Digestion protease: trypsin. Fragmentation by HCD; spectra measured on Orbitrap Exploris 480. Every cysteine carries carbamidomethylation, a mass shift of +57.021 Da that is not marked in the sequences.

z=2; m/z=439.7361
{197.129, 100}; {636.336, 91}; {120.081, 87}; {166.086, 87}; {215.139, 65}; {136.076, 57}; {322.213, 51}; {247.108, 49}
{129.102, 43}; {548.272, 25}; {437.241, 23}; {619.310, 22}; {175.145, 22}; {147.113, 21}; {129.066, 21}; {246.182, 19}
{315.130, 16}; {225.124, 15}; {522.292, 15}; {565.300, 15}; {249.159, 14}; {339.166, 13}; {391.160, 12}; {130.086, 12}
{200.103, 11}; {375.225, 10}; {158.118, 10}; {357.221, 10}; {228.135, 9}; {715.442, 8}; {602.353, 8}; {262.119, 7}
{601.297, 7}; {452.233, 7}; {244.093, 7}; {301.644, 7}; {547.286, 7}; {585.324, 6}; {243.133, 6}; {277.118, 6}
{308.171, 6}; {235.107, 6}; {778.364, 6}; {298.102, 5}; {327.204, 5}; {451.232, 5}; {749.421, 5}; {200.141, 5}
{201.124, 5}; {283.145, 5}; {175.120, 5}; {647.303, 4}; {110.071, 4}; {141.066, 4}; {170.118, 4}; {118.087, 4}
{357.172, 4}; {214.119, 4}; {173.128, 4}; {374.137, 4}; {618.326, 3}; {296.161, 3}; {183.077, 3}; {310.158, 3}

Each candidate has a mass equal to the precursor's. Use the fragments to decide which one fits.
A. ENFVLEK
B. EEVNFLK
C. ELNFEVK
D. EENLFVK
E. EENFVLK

C, which is ELNFEVK. For the b and y ions, the match counts are 4 for A, 2 for B, 7 for C, 3 for D and 2 for E.

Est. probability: 0.99
What each peak is:
m/z 636.34: y(5)
m/z 120.08: F immonium
m/z 215.14: a(2)
m/z 129.10: y(1)-H2O
m/z 619.31: y(5)-NH3
m/z 147.11: y(1)
m/z 246.18: y(2)
m/z 225.12: b(2)-H2O
m/z 522.29: y(4)
m/z 339.17: b(3)-H2O
m/z 391.16: internal-NFE
m/z 130.09: y(1)-NH3
m/z 375.23: y(3)
m/z 243.13: b(2)
m/z 749.42: y(6)
m/z 618.33: y(5)-H2O
m/z 310.16: y(5)-NH3^2+